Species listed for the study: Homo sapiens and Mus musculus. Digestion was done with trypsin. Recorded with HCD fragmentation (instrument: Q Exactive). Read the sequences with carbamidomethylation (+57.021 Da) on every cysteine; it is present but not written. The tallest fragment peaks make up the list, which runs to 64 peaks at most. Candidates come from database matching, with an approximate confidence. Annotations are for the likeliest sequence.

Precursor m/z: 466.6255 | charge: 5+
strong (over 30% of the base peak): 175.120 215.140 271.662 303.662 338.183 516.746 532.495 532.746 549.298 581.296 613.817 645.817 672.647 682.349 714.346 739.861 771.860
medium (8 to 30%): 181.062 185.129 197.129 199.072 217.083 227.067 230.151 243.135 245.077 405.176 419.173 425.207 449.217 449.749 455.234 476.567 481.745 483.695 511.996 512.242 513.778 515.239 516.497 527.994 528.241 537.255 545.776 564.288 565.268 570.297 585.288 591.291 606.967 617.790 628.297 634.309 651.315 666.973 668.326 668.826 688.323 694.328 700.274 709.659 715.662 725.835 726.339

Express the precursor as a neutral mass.
In daltons, 2328.091, from (m/z − 1.00728) × 5.

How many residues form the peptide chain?
19 residues.

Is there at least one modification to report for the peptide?
Yes. The peptide carries the following: deamidation on N8 and oxidation on M16.

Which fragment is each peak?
{"y1+ +R": 175.120, "y4++ +M(ox)RQ": 303.662, "y6++ +QD": 425.207, "y7++ +I": 481.745, "y8++ +Q": 545.776, "y9++ +A": 581.296, "y10++ +E": 645.817, "y11++ +H": 714.346, "y11+++": 476.567, "y12++ +N(deam)": 771.860, "y14+++ +TK": 591.291, "y15+++ +E": 634.309, "y16+++ +D": 672.647, "y17+++ +E": 715.662, "b2+ +AL": 185.129, "y4-CH4SO++": 271.662, "y7-CH4SO++": 449.749, "y8-CH4SO++": 513.778, "y9-CH4SO++": 549.298, "y10-CH4SO++": 613.817, "y11-CH4SO++": 682.349, "y12-CH4SO++": 739.861, "int. DM(ox)R": 419.173}

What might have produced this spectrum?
{"ALEDETKN(deam)HEAQIQDM(ox)RQR": "95%"}

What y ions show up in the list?
y1, y4, y6, y7, y8, y9, y10, y11, y12, y14, y15, y16 and y17.